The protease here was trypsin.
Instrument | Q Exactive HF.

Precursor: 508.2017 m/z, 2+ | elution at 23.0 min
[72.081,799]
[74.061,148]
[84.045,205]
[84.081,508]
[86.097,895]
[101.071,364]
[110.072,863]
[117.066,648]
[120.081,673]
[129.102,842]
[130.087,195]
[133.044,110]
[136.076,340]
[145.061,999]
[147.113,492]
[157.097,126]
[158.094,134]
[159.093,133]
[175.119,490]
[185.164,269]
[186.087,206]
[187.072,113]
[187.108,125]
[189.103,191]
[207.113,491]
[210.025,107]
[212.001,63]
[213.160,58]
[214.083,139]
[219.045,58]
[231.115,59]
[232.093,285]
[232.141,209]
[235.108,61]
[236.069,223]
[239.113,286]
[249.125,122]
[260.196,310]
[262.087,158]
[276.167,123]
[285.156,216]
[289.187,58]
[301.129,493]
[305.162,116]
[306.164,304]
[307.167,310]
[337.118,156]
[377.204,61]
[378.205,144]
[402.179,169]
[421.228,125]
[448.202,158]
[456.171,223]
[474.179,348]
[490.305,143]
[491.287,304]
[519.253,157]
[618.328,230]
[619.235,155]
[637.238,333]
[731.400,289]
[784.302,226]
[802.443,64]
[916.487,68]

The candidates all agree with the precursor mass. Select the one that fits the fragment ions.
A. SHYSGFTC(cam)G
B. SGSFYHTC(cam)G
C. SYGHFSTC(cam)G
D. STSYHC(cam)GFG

SGSFYHTC(cam)G, candidate B. Matched b and y ions by option: 2 for A, 7 for B, 2 for C and 0 for D.

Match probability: 99%
Assignments: 236.069: y2; 337.118: y3; 474.179: y4; 637.238: y5; 784.302: y6; 145.061: b2; 232.093: b3; 456.171: y4-H2O; 619.235: y5-H2O; 214.083: b3-H2O; 117.066: a2; 402.179: int YHT; 74.061: immonium T; 110.072: immonium H; 120.081: immonium F; 133.044: immonium C(cam); 136.076: immonium Y